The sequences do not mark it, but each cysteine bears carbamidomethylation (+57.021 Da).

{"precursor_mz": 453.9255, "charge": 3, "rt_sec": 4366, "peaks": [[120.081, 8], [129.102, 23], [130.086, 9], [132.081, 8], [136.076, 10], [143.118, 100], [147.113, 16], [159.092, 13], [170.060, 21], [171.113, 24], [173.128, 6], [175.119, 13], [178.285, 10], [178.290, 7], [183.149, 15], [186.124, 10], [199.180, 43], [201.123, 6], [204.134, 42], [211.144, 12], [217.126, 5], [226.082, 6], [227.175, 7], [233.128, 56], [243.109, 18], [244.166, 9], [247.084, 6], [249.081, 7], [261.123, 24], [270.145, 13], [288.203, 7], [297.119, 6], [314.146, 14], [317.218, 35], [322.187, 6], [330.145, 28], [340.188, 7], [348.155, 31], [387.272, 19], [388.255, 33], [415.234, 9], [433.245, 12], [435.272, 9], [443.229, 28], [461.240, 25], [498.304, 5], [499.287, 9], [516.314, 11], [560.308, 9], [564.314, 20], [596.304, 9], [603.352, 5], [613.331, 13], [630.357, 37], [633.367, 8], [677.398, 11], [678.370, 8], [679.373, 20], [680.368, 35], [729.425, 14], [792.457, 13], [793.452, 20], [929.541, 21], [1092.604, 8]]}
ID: GLPYSIVNQALGK
Estimated probability: 99%
Molecular formula: C62H102N16O18 | Explained intensity: 48% | Backbone bonds with an ion: 10 of 12 | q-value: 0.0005 | Protein: DNA-directed RNA polymerase subunit beta' (rpoC, P0A8T8) | Position in protein: 586-598 | Precursor neutral mass: 1358.755 Da
Peak assignments: y1-H2O = 129.10, y1-NH3 = 130.09, immonium Y = 136.08, a2 = 143.12, y1 = 147.11, b2 = 171.11, y2-H2O = 186.12, y2 = 204.13, internal-NQA = 314.15, y3 = 317.22, internal-PYS-H2O = 330.15, internal-PYS = 348.16, y4 = 388.26, internal-LPYS = 461.24, y5-NH3 = 499.29, y5 = 516.31, internal-PYSIV = 560.31, b6-H2O = 613.33, y6 = 630.36, y7 = 729.43, y9 = 929.54, y10 = 1092.60

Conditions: Species sampled: Escherichia coli. Recorded for this sample: run type: fraction series; strain: K12; material: affinity pull-down eluate from cell lysate; genotype: SPA-tagged rpoB; treatment: anti-FLAG pull-down, bait RpoB; extract: sulfo-SDA crosslinked tryptic peptides, peptide size exclusion fraction; fraction: SEC fraction 11. Peptides were generated by digestion with trypsin. The spectra were recorded on Orbitrap Fusion Lumos.